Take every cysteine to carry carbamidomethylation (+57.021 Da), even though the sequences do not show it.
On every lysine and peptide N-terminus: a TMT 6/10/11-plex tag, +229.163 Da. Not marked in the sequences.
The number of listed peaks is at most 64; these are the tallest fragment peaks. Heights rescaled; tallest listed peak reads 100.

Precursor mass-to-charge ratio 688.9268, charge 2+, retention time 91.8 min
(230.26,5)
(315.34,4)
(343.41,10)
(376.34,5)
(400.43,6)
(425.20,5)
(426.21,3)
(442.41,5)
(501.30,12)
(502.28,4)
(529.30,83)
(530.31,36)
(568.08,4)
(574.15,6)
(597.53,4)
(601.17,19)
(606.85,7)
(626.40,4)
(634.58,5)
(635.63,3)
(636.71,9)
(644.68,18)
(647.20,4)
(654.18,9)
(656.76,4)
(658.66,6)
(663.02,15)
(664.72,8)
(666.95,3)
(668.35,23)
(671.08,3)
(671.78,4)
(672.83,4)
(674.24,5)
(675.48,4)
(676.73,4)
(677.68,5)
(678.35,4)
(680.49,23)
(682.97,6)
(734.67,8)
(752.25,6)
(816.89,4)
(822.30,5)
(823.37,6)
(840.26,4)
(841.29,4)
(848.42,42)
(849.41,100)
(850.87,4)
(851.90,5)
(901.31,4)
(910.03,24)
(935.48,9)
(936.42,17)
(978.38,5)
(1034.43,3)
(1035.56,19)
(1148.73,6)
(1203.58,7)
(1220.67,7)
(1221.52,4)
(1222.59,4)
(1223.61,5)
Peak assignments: 654.18: y6+, 376.34: y7++, 848.42: y8+, 1034.43: y10+, 343.41: b1+, 529.30: b3+, 626.40: b4+, 822.30: b6+, 935.48: b7+, 501.30: a3+, 530.31: b3+ M+1
Possible sequences:
1. LGEPPVLPVAR: high
Modifications: only the fixed ones
Elemental formula: C61[13C]4H110N15[15N]O16
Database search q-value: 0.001
Protein: Protein phosphatase 1 regulatory subunit 29 (Elfn2, Q68FM6)
Protein positions: 459-469
Organism: Mus musculus
Order not fixed by the main ion series: G2-E3, P8-R11

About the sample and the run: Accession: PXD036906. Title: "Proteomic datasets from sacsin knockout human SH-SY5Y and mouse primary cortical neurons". Organism(s): Mus musculus. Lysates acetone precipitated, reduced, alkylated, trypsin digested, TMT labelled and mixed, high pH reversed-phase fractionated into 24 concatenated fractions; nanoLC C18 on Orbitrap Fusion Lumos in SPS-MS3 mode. The proteins were cleaved with trypsin. The experiment used CID for fragmentation. Fragments were measured at unit resolution, so match them within 0.5 m/z.